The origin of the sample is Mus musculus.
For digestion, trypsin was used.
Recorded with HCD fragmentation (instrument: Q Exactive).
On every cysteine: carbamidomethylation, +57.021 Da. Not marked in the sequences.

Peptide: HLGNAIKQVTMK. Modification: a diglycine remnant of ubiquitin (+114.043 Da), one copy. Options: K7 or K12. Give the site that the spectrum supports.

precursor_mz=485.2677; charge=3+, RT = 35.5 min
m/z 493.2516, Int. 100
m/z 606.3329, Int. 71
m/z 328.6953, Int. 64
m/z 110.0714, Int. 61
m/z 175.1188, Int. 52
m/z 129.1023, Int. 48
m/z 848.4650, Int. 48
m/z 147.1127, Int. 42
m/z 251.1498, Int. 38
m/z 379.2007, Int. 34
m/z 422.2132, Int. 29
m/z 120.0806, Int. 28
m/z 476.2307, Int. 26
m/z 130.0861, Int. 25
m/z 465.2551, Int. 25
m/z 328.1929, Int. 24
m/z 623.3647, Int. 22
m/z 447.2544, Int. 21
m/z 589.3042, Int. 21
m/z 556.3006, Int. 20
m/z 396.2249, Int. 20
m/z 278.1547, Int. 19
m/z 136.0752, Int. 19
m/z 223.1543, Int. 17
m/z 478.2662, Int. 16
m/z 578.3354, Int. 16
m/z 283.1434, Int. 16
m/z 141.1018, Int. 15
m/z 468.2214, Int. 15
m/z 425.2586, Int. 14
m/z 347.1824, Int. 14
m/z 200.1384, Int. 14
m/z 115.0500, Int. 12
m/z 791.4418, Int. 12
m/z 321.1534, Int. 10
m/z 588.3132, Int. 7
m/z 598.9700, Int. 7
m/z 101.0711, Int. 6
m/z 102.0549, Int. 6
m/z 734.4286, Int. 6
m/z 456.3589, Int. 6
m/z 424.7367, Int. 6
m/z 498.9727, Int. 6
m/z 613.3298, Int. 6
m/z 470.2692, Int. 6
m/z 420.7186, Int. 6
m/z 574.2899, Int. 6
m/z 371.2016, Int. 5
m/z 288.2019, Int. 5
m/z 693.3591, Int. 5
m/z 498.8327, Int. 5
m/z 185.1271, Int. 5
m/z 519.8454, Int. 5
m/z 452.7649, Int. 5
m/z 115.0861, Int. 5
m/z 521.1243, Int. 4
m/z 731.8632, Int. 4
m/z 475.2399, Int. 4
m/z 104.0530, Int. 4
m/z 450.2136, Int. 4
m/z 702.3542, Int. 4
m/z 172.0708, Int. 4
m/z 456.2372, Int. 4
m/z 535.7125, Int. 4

Answer: K7 (HLGNAIK[GG]QVTMK). With the modification on K7 there is a fit to y1 at 147.1127, y2 at 278.1547 and y3 at 379.2007; with it on K12 there is not.

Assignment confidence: 0.99
Marked peaks: 147.11 y1, 278.15 y2, 379.20 y3, 478.27 y4, 251.15 b2, 422.21 b4, 493.25 b5, 606.33 b6, 848.47 b7, 424.74 b7²⁺, 129.10 y1-H2O, 130.09 y1-NH3, 588.31 y5-H2O, 475.24 b5-H2O, 476.23 b5-NH3, 589.30 b6-NH3, 223.15 a2, 465.26 a5, 578.34 a6, 172.07 int. GN, 185.13 int. AI, 371.20 int. K[GG]Q, 470.27 int. K[GG]QV, 101.07 imm Q, 104.05 imm M, 110.07 imm H